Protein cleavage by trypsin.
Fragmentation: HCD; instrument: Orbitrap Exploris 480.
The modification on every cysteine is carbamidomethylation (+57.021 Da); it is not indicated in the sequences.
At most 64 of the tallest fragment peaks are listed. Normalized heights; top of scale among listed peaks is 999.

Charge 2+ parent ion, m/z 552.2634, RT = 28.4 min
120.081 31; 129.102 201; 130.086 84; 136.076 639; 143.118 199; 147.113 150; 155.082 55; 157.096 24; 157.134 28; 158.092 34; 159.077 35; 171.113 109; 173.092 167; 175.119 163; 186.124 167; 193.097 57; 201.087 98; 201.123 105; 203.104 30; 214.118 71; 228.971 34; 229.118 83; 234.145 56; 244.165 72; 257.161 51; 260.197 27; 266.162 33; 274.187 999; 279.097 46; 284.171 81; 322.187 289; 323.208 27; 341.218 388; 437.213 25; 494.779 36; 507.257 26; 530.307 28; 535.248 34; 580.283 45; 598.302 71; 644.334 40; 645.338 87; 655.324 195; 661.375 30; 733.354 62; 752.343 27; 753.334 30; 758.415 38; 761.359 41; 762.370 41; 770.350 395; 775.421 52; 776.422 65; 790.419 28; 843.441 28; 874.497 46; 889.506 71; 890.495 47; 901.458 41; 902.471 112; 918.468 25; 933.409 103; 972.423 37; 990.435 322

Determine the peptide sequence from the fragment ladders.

With a charge of 2+, the precursor at m/z 552.2634 amounts to 1102.512 Da as a neutral molecule.

The y ladder begins at 19.018 (water plus a proton) and is read from the C-terminus:
y1 147.113: +128.095 = K
y2 244.165: +97.052 = P
y3 341.218: +97.053 = P
y5 598.302: +257.084 = a gap, perhaps C(+57.02) + P, or E + Q
y6 655.324: +57.022 = G
y7 770.350: +115.026 = a gap consistent with D
y8 933.409: +163.059 = Y
y9 990.435: +57.026 = G
Interval from the last y ion to the full peptide (MH+): 113.08 = L/I

So far the sequence reads LGY[115.026 Da]G[257.084 Da]PPK, with masses in place of the unread parts. Each L may be isoleucine.

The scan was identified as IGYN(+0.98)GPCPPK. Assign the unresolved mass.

N(+0.98) accounts for the 115.026 gap (calc. 115.027).
PC(+57.02) accounts for the 257.084 gap (calc. 257.083).
Peptide mass: 1102.512 Da (calculated).

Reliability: firm
Peaks accounted for:
129.102,y1-H2O
130.086,y1-NH3
136.076,immonium Y
143.118,a2
147.113,y1
155.082,int. GP
171.113,b2
244.165,y2
279.097,int. YN(+0.98)
323.208,y3-H2O
341.218,y3
598.302,y5
655.324,y6
770.350,y7
933.409,y8
990.435,y9